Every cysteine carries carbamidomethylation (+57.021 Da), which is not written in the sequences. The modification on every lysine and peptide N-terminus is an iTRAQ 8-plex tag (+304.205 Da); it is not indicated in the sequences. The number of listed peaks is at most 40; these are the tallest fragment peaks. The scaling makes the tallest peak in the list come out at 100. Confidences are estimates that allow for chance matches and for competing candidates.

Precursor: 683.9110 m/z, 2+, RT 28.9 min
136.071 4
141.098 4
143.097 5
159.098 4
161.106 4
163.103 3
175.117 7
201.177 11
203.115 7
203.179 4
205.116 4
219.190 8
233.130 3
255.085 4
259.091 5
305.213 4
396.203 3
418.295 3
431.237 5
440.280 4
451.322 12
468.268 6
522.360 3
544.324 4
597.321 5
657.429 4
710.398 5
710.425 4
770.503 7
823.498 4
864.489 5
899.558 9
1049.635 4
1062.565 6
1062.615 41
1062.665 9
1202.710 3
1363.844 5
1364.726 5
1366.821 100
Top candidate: YELLLQQR (confidence 0.90)
Modified residues: only the fixed ones
Molecular formula: C55[13C]7H103N16[15N]O17
Precursor mass error: +11.1 ppm
Matched intensity: 15%
Bonds covered: 6 of 7
Precursor neutral mass: 1365.807 Da
Residues the ladder does not order: none
Peak labels: 175.117 -> y1, 431.237 -> y3, 544.324 -> y4, 770.503 -> y6, 468.268 -> b1, 597.321 -> b2, 710.398 -> b3, 823.498 -> b4, 440.280 -> a1, 305.213 -> cleaved tag

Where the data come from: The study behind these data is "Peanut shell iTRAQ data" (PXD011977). The sample was sourced from Arachis hypogaea. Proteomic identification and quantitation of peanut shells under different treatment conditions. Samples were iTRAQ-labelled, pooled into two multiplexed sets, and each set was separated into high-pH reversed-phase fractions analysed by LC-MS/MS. iTRAQ-labelled peptides pooled, fractionated by high-pH (pH 9.8) reversed-phase HPLC on a Prominence system, fractions analysed on a TripleTOF 5600. Proteolytic enzyme: trypsin. What were the spectra measured on? TripleTOF 5600.